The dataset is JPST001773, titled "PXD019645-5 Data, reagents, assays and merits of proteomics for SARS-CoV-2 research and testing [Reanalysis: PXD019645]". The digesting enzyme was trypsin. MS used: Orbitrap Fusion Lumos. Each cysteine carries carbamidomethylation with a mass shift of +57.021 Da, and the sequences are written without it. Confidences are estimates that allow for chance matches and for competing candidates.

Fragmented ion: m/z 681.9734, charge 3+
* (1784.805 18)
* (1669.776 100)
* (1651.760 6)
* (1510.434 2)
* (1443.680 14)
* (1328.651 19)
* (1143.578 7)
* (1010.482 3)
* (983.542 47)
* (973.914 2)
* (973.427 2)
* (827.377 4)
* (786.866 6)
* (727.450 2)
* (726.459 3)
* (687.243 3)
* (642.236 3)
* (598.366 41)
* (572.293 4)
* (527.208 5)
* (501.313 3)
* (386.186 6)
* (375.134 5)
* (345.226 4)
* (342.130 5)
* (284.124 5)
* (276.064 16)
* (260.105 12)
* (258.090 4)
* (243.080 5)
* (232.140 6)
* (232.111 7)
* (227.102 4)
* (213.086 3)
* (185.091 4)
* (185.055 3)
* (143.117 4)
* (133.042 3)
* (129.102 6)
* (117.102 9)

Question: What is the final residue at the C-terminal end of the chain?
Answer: R, that is, arginine.

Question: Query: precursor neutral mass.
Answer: 2042.898 Da, obtained as 3 × (m/z − 1.00728).

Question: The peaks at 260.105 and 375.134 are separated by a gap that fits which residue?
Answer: gap=115.029; residue=aspartate (D); residue mass=115.027

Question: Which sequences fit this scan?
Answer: VCDPEDGQCPCKPGVIGR (confidence 99%)

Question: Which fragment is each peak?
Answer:
232.140	y2
345.226	y3
501.313	y5
598.366	y6
726.459	y7
983.542	y9
1143.578	y10
572.293	y10++
1328.651	y12
1443.680	y13
786.866	y14++
1669.776	y15
1784.805	y16
260.105	b2
375.134	b3
1651.760	y15-H2O
232.111	a2
185.091	DP-CO internal
213.086	DP internal
227.102	PE internal
258.090	CP internal
276.064	CD internal
342.130	DPE internal
386.186	PCK internal
527.208	PEDGQ internal
687.243	PEDGQC internal
133.042	Imm-C(cam)

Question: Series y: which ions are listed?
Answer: y2, y3, y5, y6, y7, y9, y10, y12, y13, y14, y15 and y16.

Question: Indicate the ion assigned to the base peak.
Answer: The annotation at m/z 1669.776 is y15, which stands for the last 15 residues (PEDGQCPCKPGVIGR), charge 1+.